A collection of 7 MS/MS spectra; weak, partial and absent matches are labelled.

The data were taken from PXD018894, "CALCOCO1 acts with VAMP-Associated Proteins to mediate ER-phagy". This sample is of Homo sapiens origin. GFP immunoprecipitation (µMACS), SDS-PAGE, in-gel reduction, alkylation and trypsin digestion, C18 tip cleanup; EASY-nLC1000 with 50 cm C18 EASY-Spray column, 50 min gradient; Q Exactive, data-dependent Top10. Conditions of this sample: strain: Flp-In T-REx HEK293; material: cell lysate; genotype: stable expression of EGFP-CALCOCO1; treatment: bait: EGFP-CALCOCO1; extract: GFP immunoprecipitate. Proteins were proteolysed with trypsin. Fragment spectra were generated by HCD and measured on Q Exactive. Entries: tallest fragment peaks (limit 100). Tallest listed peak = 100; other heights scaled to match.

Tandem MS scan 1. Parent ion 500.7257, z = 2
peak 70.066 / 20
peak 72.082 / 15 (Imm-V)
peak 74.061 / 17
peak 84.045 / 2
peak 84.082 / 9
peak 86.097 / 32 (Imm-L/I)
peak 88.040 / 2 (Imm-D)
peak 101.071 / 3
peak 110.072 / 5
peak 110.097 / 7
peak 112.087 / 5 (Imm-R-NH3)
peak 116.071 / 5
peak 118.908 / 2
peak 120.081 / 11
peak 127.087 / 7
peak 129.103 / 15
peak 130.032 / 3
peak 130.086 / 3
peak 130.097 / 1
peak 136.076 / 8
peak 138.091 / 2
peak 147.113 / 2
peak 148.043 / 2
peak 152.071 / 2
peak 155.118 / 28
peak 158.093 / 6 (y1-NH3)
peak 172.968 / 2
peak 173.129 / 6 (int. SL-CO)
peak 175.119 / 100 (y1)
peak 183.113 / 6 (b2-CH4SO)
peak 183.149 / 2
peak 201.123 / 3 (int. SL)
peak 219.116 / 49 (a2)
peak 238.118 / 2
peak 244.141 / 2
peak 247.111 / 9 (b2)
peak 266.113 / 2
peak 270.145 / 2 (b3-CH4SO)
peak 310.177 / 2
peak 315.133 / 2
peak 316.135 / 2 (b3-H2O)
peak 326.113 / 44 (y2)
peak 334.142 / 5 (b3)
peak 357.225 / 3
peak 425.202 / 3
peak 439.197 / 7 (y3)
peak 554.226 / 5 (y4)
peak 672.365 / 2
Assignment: M(ox)VSLDIC(triox)R
Confidence: 90%
Intensity explained: 63%
Order not fixed by the main ion series: M1-V2

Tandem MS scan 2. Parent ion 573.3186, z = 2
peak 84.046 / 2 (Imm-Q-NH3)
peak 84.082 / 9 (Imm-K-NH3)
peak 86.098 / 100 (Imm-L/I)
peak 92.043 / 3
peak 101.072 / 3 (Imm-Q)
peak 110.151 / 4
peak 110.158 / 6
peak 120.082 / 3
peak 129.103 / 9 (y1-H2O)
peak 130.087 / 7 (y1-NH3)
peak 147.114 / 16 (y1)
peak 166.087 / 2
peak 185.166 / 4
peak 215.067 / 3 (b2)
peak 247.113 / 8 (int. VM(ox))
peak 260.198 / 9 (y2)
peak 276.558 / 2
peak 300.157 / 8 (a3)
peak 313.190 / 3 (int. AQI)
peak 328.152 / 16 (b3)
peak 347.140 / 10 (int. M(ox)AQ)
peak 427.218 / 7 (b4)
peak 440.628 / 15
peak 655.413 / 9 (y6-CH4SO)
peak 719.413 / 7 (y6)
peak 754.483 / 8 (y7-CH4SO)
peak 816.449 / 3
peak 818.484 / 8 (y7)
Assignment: (fo)-DALVM(ox)AQILK
Confidence: 85%
Intensity explained: 85%
Order not fixed by the main ion series: D1-A2, M5-I8

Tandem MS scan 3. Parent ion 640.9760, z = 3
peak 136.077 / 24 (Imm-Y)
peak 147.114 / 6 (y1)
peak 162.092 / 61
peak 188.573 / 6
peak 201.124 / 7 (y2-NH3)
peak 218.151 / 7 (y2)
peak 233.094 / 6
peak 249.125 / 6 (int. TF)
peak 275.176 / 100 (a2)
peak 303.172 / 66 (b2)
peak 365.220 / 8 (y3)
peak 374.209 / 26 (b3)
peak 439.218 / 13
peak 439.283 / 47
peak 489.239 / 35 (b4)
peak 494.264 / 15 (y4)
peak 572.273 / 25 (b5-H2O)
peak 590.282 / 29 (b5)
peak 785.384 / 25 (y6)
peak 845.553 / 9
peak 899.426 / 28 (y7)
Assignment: (+26)-IYADTFGDINYQEFAK
Confidence: 90%
Intensity explained: 74%
Order not fixed by the main ion series: I1-Y2, F6-I9, Y11-Q12

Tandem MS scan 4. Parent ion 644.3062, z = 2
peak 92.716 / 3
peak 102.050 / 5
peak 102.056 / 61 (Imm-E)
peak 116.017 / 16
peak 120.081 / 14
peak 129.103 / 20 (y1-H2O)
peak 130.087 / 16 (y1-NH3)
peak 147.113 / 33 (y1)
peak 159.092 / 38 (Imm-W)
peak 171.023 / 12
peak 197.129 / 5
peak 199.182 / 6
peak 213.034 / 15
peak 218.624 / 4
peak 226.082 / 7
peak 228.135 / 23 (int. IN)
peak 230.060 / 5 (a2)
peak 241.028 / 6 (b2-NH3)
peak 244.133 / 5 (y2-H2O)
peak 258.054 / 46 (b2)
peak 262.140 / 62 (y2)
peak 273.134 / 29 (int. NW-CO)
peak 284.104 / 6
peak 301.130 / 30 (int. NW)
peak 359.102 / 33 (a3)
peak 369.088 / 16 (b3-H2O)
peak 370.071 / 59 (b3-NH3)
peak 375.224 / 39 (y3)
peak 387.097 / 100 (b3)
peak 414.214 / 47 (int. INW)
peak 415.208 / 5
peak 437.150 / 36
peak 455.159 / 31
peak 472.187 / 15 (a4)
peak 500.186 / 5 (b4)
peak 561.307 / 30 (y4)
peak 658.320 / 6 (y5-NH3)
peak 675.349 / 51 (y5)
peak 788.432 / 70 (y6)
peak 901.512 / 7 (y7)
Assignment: C(cam)N(-nh3)EIINWLDK
Confidence: 75%

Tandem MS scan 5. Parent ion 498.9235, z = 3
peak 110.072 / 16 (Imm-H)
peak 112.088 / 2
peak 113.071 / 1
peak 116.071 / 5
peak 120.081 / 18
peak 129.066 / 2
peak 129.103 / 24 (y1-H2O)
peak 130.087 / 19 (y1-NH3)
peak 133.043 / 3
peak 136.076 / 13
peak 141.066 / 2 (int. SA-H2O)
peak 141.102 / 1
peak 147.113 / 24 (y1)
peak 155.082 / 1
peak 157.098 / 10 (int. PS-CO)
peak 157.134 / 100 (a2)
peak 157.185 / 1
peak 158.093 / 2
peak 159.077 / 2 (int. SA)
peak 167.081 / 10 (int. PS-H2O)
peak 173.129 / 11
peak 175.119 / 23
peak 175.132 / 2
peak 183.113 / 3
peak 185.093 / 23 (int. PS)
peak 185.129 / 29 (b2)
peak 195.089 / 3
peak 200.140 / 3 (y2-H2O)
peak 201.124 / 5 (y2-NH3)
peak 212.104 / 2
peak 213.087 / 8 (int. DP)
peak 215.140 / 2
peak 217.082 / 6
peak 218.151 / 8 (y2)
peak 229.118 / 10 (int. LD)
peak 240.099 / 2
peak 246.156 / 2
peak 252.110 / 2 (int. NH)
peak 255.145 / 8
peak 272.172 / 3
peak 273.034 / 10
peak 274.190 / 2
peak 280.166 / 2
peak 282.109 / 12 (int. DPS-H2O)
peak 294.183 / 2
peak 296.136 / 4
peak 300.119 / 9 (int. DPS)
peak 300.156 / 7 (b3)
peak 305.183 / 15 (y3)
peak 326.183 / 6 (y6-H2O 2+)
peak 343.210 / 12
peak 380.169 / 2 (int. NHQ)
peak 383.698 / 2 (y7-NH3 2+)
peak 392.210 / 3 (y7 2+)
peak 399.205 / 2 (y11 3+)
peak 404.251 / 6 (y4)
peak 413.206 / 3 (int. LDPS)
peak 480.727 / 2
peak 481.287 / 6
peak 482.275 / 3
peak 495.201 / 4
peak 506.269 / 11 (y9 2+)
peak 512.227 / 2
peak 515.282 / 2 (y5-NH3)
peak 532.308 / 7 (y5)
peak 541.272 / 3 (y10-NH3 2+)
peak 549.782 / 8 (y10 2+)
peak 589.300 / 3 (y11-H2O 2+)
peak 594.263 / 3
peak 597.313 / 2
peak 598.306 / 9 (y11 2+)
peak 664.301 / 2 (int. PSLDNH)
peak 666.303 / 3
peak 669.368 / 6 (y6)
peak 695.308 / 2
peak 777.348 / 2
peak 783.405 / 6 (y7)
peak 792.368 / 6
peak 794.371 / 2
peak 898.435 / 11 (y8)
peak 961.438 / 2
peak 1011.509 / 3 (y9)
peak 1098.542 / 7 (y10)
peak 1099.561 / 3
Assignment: ALDPSLDNHQVSAK
Confidence: 99%
Intensity explained: 70%
Termini: one end was not made by the enzyme
Order not fixed by the main ion series: A1-L2

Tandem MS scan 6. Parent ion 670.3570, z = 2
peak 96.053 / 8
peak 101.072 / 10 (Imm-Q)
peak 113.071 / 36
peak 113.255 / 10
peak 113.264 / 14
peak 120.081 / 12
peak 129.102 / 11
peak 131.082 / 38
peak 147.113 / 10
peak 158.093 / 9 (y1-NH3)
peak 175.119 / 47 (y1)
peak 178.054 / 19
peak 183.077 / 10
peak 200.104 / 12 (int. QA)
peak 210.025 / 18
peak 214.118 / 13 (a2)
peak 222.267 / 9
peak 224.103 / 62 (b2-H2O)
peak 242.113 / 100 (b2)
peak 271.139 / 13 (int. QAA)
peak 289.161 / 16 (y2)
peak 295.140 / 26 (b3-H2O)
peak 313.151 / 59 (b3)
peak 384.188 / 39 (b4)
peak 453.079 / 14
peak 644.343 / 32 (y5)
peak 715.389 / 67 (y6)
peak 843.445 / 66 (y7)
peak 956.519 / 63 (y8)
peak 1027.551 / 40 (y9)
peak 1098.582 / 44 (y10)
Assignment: (ac)-AQAALQAQQVNR
Confidence: 85%
Intensity explained: 77%
Order not fixed by the main ion series: A1-Q2, Q8-V10

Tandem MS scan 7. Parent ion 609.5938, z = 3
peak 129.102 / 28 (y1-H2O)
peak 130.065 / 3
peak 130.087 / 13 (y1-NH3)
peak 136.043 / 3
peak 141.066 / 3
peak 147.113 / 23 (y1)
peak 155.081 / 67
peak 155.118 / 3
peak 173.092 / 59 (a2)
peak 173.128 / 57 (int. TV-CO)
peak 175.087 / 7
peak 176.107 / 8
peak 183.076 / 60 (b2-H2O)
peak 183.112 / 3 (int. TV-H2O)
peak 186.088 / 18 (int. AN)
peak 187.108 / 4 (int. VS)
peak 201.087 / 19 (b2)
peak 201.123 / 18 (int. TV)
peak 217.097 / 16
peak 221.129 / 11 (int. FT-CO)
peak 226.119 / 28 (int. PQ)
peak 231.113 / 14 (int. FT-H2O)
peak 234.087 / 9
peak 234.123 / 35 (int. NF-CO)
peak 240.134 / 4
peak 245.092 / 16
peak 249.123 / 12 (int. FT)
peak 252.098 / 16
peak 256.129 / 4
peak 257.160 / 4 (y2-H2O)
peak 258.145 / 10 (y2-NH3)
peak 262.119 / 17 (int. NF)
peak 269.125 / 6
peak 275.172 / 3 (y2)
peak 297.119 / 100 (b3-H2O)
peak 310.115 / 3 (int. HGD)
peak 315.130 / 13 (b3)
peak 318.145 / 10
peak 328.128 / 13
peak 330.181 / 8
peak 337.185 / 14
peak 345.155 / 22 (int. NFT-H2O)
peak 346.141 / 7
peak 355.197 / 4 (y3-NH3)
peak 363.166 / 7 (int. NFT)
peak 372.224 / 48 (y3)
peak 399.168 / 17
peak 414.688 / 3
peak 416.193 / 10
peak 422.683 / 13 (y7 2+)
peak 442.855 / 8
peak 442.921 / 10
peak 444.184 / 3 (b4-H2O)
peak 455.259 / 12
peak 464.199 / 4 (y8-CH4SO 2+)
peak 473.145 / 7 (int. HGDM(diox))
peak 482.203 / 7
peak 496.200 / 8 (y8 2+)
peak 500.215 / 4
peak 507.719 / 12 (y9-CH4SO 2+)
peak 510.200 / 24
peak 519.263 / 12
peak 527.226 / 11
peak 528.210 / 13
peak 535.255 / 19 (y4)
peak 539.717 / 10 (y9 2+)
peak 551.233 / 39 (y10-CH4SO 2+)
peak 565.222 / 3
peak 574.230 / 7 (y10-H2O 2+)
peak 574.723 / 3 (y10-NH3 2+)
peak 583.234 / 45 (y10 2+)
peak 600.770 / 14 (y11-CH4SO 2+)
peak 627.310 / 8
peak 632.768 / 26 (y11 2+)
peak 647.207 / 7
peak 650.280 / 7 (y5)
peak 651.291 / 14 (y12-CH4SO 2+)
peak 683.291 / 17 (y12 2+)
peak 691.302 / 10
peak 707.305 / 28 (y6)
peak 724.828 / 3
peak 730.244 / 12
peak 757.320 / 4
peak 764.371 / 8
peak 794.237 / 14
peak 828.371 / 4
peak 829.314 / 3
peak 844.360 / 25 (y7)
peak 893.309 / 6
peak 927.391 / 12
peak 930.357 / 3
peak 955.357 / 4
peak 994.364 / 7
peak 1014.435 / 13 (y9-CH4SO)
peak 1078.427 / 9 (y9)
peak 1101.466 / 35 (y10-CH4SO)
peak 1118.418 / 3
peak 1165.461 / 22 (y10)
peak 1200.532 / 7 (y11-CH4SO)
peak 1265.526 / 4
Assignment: EANFTVSSM(ox)HGDM(diox)PQK
Confidence: 90%
Intensity explained: 69%
Order not fixed by the main ion series: E1-A2